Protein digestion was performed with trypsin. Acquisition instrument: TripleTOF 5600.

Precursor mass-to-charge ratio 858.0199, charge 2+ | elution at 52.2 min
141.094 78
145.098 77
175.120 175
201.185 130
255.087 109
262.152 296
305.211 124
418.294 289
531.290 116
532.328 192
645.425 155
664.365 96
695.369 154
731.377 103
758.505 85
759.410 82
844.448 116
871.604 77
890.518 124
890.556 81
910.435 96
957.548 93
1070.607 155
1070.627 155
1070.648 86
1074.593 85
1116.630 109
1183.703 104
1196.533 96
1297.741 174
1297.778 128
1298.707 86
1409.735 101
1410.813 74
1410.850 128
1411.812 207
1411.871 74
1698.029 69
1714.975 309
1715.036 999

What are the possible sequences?
[iTRAQ8plex]-LNIIIIAEGAIDR (0.99)

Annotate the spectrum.
parent (1715.036), b1 (418.294), y1 (175.120), y12 (1297.741), b3 (645.425), y10 (1070.627), cleaved tag (305.211), y5 (531.290), y8 (844.448), y11 (1183.703), y7 (731.377), y9 (957.548), b4 (758.505), b5 (871.604)